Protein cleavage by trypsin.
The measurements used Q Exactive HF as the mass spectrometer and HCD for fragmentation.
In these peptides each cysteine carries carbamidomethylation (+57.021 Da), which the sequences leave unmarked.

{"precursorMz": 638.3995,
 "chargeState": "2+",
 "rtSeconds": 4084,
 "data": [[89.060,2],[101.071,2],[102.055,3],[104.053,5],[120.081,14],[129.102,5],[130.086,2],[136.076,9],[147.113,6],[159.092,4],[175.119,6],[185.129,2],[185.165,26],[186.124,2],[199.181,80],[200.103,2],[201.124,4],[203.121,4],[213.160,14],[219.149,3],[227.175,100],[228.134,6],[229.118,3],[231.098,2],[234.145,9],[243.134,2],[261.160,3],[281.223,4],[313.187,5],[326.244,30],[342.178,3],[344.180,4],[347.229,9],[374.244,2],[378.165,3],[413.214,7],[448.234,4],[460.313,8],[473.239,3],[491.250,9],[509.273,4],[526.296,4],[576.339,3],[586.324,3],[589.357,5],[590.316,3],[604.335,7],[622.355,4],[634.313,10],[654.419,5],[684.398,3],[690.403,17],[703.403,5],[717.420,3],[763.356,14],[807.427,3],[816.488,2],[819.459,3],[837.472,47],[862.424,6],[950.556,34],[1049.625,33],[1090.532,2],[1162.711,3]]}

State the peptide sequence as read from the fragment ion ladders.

Precursor m/z 638.3995 at 2+ works out to 1274.784 Da neutral mass.

y ladder as read from the C-terminus, with water plus a proton (19.018) as the base:
y1 147.113: +128.095 = K
y2 234.145: +87.032 = S
y3 347.229: +113.084 = L/I
y4 460.313: +113.084 = L/I
y5 589.357: +129.044 = E
y6 690.403: +101.046 = T
y7 837.472: +147.069 = F
y8 950.556: +113.084 = L/I
y9 1049.625: +99.069 = V
y10 1162.711: +113.086 = L/I
Subtracting the last y ion from MH+: 113.08 = L/I

b series, reading in from the N-terminus, initial value a proton (1.007):
b2 227.175: +226.168 = tentatively L/I + L/I
b3 326.244: +99.069 = V
b? 816.488: +490.244 = a stretch of undetermined residues

Calculated mass 1274.785 Da; matched peptide LLVIFTELLSK. Caveat: nothing in these steps tells L from I.

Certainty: very strong
Matched peaks:
227.175 → b2
199.181 → a2
837.472 → y7
950.556 → y8
1049.625 → y9
326.244 → b3
185.165 → int LV-CO
690.403 → y6
213.160 → int LV
120.081 → immonium F
347.229 → y3
491.250 → int IFTE
234.145 → y2
460.313 → y4
147.113 → y1
589.357 → y5
129.102 → y1-H2O
201.124 → int LS
344.180 → int TEL
378.165 → int FTE
261.160 → int IF
1162.711 → y10
819.459 → y7-H2O
102.055 → immonium E
231.098 → int TE
130.086 → y1-NH3
243.134 → int EL
816.488 → b7